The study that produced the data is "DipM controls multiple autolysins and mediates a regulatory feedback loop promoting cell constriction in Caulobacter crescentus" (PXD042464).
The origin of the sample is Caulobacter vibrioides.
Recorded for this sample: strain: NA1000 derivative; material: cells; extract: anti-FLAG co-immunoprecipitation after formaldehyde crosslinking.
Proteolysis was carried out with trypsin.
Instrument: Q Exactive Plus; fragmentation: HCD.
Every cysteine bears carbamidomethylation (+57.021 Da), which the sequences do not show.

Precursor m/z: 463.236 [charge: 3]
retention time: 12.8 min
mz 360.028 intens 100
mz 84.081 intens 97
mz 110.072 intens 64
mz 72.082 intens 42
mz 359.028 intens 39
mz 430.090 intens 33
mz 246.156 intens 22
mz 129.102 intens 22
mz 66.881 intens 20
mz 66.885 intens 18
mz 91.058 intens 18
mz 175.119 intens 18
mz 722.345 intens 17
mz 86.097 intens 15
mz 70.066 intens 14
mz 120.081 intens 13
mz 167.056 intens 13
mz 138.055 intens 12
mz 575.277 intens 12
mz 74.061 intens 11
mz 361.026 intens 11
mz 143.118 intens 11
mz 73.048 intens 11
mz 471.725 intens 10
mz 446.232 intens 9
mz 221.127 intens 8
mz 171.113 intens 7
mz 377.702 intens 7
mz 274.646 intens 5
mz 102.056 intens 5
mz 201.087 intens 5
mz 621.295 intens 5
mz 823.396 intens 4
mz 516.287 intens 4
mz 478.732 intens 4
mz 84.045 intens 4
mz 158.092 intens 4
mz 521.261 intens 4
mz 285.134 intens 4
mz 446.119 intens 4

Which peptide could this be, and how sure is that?
KAEVHTFEAEAR, 99%

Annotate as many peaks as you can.
72.082 is imm(V), 74.061 is imm(T), 84.045 is imm(E-H2O), 84.081 is imm(K-NH3), 102.056 is imm(E), 110.072 is imm(H), 120.081 is imm(F), 158.092 is y1-NH3, 175.119 is y1, 246.156 is y2, 274.646 is b5-NH3^2+, 446.232 is y4, 471.725 is y8-H2O^2+, 521.261 is y9-H2O^2+, 575.277 is y5, 621.295 is y11-H2O^2+, 722.345 is y6, 823.396 is y7

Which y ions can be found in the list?
y1, y2, y4, y5, y6 and y7.